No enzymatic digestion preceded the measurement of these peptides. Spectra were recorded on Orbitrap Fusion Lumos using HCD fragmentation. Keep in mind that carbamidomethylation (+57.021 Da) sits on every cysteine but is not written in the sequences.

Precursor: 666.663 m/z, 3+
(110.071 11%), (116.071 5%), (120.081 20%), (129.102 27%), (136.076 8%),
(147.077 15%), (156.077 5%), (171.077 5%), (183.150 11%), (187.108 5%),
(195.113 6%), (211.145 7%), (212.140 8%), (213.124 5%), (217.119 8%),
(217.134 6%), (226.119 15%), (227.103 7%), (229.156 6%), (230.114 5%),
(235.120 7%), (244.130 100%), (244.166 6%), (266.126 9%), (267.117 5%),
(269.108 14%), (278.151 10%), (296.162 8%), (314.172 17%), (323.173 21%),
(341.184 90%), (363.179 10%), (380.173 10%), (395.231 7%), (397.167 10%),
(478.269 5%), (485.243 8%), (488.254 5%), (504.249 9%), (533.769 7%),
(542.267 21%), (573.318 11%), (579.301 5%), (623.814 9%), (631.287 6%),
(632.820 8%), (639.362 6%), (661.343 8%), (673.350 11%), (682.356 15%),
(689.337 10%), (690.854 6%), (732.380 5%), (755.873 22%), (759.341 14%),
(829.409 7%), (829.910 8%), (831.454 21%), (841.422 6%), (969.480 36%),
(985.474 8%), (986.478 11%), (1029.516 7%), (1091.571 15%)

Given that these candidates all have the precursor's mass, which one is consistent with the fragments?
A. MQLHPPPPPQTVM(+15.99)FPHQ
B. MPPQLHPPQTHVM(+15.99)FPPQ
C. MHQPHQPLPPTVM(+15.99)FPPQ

C, namely MHQPHQPLPPTVM(+15.99)FPPQ. Ion matches (b and y): 1 for A, 8 for B and 17 for C.

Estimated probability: 99%
Matched peaks:
m/z 110.07: immonium H
m/z 120.08: immonium F
m/z 147.08: y1
m/z 183.15: int(PL-28)
m/z 195.11: int(PP)
m/z 211.15: int(PL)
m/z 226.12: y2-18
m/z 227.10: y2-17
m/z 235.12: int(PH)
m/z 244.13: y2
m/z 266.13: int(HQ)
m/z 269.11: b2
m/z 278.15: int(PPT-18)
m/z 296.16: int(PPT)
m/z 323.17: y3-18
m/z 341.18: y3
m/z 363.18: int(HQP)
m/z 380.17: b6^2
m/z 395.23: int(PPTV)
m/z 397.17: b3
m/z 485.24: b8^2
m/z 488.25: y4
m/z 533.77: b9^2
m/z 542.27: int(PPTVM(+15.99))
m/z 573.32: int(PHQPL)
m/z 623.81: b11-18^2
m/z 631.29: b5
m/z 632.82: b11^2
m/z 673.35: b12-18^2
m/z 682.36: b12^2
m/z 689.34: int(PPTVM(+15.99)F)
m/z 755.87: b13^2
m/z 759.34: b6
m/z 829.41: b14^2
m/z 829.91: b14^2 13C
m/z 969.48: b8
m/z 1029.52: y9